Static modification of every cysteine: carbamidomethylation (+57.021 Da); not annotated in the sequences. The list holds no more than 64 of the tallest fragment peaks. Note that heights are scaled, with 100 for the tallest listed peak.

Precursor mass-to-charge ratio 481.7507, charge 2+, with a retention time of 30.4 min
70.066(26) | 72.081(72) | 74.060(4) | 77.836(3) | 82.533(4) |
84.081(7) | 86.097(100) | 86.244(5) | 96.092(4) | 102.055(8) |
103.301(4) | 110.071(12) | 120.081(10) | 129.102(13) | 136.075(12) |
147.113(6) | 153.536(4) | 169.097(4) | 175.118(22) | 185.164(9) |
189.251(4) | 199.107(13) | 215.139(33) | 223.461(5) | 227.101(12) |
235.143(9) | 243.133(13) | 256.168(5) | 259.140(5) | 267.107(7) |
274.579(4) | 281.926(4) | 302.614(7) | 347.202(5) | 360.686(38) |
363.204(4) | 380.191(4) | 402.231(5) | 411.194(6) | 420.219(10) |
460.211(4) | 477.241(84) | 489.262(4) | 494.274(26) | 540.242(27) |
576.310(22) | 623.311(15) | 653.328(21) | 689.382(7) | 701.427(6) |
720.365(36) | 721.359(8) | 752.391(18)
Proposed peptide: LEPEFTAR
Est. probability: 0.98
Modifications: none
Mass error: -0.1 ppm
Explained intensity: 56%
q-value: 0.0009
Taxon: Aspergillus brasiliensis
Measured neutral mass: 961.487 Da
Stretches of unproven order: L1-E2, T6-A7
Peak assignments:
| m/z | ion |
|---|---|
| 70.066 | imm(P) |
| 74.060 | imm(T) |
| 86.097 | imm(L/I) |
| 102.055 | imm(E) |
| 120.081 | imm(F) |
| 175.118 | y1 |
| 199.107 | int(EP-28) |
| 215.139 | a2 |
| 227.101 | int(EP) |
| 243.133 | b2 |
| 347.202 | y3 |
| 360.686 | y6^2 |
| 477.241 | y4-17 |
| 494.274 | y4 |
| 623.311 | y5 |
| 720.365 | y6 |
Likely also present: SSVHEIVLVGGSTR, 3+, precursor 480.93. Ions: b4 411.194, y4 420.219, b5 540.242, y6 576.310, b7 752.391

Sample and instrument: The biological material was derived from Aspergillus brasiliensis CBS 101740. The sample: strain: CBS 101740; material: conidia; treatment: pulsed light; dose: 1.24 J/cm2. The digesting enzyme was trypsin. The instrument was Q Exactive HF.